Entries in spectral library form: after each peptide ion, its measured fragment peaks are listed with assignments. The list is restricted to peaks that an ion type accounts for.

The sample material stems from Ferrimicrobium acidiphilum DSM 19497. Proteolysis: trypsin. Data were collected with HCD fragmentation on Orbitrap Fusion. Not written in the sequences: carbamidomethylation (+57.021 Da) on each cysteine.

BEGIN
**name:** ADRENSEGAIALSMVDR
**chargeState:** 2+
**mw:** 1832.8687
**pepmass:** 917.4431
1) 824.412:100 y(15)++
2) 1659.755:72 b(16)
3) 908.934:50 precursor-NH3++
4) 175.118:47 y(1)
5) 908.442:37 precursor-H2O++
6) 1032.549:24 y(10)
7) 802.333:22 b(7)
8) 791.405:12 y(7)
9) 1491.710:11 y(14)
10) 1362.651:10 y(13)
11) 1227.590:10 b(12)
12) 1114.513:9 b(11)
13) 1043.485:9 b(10)
14) 815.904:7 y(15)-NH3++
15) 522.234:7 b(10)++
16) 607.290:7 y(5)
END
Assignment confidence: almost certain, 99%

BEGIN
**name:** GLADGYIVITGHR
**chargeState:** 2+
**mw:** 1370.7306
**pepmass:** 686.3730
1) 795.486:100 y(7)
2) 682.402:98 y(6)
3) 1015.571:45 y(9)
4) 583.333:45 y(5)
5) 1130.598:42 y(10)
6) 470.248:31 y(4)
7) 1201.634:29 y(11)
8) 958.550:27 y(8)
9) 143.118:24 a(2)
10) 171.113:23 b(2)
11) 369.200:14 y(3)
12) 577.263:12 b(6)
13) 601.321:11 y(11)++
14) 242.150:9 b(3)
15) 175.118:8 y(1)
16) 357.178:8 b(4)
17) 549.269:8 a(6)
18) 690.349:7 b(7)
19) 336.120:7 internal-DGY
20) 559.251:7 b(6)-H2O
21) 662.355:6 a(7)
22) 508.291:6 y(9)++
23) 677.369:6 precursor-H2O++
24) 565.803:5 y(10)++
25) 449.206:5 internal-DGYI
26) 789.413:4 b(8)
27) 136.076:4 Y immonium
28) 665.374:4 y(6)-NH3
29) 414.196:4 b(5)
30) 433.243:3 internal-GYIV
31) 778.451:3 y(7)-NH3
32) 386.203:3 a(5)
33) 592.317:3 y(11)-H2O++
34) 334.176:3 internal-GYI
35) 312.180:3 y(2)
36) 396.191:2 b(5)-H2O
37) 244.094:2 internal-ADG
END
Assignment confidence: almost certain, 99%